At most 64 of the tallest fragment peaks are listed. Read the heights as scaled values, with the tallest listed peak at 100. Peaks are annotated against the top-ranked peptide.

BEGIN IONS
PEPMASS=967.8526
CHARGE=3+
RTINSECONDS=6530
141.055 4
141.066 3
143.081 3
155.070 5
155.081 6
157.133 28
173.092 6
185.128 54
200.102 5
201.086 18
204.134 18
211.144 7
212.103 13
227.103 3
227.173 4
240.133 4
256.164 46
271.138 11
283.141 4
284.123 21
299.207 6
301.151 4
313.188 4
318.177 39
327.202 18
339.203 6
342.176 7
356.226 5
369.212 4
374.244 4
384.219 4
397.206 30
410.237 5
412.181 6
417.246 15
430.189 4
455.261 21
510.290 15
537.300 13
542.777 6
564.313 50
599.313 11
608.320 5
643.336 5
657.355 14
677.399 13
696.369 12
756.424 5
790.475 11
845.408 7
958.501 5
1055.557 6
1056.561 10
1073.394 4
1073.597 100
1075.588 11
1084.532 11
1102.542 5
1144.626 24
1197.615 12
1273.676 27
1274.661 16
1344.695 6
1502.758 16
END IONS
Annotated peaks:
* 1073.60 = y10
* 185.13 = b2
* 564.31 = y5
* 256.16 = b3
* 318.18 = y3
* 397.21 = internal PGEL
* 157.13 = a2
* 1273.68 = y12
* 1144.63 = y11
* 455.26 = b6
* 284.12 = internal PGE
* 327.20 = b4
* 201.09 = internal AE
* 204.13 = y2
* 1502.76 = y15
* 417.25 = y4
* 510.29 = internal PGELI
* 657.36 = internal PGELIF
* 537.30 = y10^2+
* 677.40 = y6
* 1197.62 = b14-H2O
* 696.37 = b9-H2O
* 790.48 = y7
* 1084.53 = b13-H2O
* 271.14 = internal VNG
* 1056.56 = y10-NH3
* 845.41 = b10
* 1344.70 = y13
* 299.21 = a4
* 339.20 = y6^2+
* 173.09 = internal TA
* 155.08 = internal PG
* 356.23 = a5
* 200.10 = internal AAG
* 958.50 = b11
* 1102.54 = b13
* 643.34 = b8
* 301.15 = y3-NH3
* 374.24 = internal LIF
* 227.17 = internal LL
* 384.22 = b5
* 313.19 = internal LAAG
* 143.08 = internal AA
What it could be:
#1 ALAAGASTAMLGSLLAGTAEAPGELIFVNGK [0.99]
Chemical formula: C128H213N33O41S
Theoretical neutral mass: 2900.5317 Da
Error: +1.5 ppm
Neutral mass: 2900.536 Da

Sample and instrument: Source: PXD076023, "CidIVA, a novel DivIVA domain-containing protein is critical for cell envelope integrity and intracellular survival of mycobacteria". Conditions of this sample: organism: Mycobacterium smegmatis; material: cell lysate immunoprecipitate; treatment: anti-FLAG pull-down; time: 12 h growth. Enzymatic digestion was performed using trypsin. Instrument: orbitrap (fragmentation by HCD).